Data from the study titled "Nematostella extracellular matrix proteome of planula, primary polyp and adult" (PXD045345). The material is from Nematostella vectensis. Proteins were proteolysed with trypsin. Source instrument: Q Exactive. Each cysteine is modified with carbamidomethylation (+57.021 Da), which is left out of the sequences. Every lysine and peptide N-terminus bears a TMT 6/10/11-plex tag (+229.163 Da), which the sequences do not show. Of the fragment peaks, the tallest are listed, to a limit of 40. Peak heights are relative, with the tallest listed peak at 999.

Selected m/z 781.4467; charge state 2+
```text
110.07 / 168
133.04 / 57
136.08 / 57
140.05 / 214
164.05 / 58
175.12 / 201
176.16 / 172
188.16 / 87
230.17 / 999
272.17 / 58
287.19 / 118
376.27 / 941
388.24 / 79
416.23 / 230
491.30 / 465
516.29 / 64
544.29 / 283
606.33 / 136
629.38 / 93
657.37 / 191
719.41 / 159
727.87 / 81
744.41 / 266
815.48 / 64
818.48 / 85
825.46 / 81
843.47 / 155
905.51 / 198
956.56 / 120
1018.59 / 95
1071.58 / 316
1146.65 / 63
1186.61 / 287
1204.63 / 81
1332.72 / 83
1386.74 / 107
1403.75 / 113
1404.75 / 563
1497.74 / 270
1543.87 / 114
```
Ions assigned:
y1 +K	376.27
y2 +D	491.30
y3 +D	606.33
y4 +L	719.41
y5 +V	818.48
y6 +S	905.51
y7 +L	1018.59
y8 +Q	1146.65
b1 +G	287.19
b2 +E	416.23
b3 +Q	544.29
b4 +L	657.37
b5 +S	744.41
b6 +V	843.47
b7 +L	956.56
b8 +D	1071.58
b9 +D	1186.61
b6-H2O	825.46
a2	388.24
a3	516.29
a4	629.38
a6	815.48
intact tag	230.17
Matches:
1. GEQLSVLDDK [very high]
PTMs: only the fixed ones
Elemental formula: C62[13C]8H118N14[15N]2O23
Calculated mass: 1560.8765 Da
Matched intensity: 69%
Backbone bonds with an ion: 9 of 9
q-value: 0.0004
From protein: Vesicle-trafficking protein SEC22b (NEMVEDRAFT_v1g165401, A7S1V0)
Organism: Nematostella vectensis
Residues the ladder does not order: none